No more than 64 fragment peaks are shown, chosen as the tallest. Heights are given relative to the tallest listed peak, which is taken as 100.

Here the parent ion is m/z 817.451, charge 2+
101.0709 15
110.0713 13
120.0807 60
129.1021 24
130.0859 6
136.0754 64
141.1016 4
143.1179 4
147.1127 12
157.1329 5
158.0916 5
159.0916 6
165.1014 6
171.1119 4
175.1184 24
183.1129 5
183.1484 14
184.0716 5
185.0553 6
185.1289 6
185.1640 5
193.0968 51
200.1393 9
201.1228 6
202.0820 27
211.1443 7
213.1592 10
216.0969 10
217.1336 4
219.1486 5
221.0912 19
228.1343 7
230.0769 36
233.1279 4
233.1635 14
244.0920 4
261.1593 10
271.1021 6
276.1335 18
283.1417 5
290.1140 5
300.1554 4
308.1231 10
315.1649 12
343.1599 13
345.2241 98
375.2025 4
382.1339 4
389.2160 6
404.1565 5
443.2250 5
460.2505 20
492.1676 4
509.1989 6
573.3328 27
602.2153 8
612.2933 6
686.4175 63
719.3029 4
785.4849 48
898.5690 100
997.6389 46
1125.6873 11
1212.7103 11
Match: GYSNSQVLVLIDGIR
Match confidence: confident
Close rivals: n/a
Modified residues: none
Elemental formula: C72H120N20O23
Backbone bonds with an ion: 11 of 14
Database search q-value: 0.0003
Order not shown by the fragments: G1-Y2, N4-S5, G13-I14
Fragment matches: {"898.5690": "y8", "345.2241": "y3", "136.0754": "Y immonium", "686.4175": "y6", "193.0968": "a2", "785.4849": "y7", "997.6389": "y9", "573.3328": "y5", "202.0820": "SN internal", "175.1184": "y1", "460.2505": "y4", "221.0912": "b2", "101.0709": "Q immonium", "315.1649": "SQV internal", "1125.6873": "y10", "308.1231": "b3", "213.1592": "VL internal", "216.0969": "SQ internal", "200.1393": "QV-CO internal", "228.1343": "QV internal", "509.1989": "b5", "184.0716": "SN-H2O internal", "290.1140": "b3-H2O", "404.1565": "b4-H2O", "158.0916": "y1-NH3", "185.1640": "VL-CO internal", "443.2250": "y4-NH3", "719.3029": "b7-NH3", "143.1179": "GI-CO internal", "171.1119": "GI internal", "492.1676": "b5-NH3"}

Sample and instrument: Proteins were subjected to digestion with trypsin. Data were collected on Q Exactive. Fragment m/z values are singly charged equivalents where a charge could be assigned, and as recorded otherwise.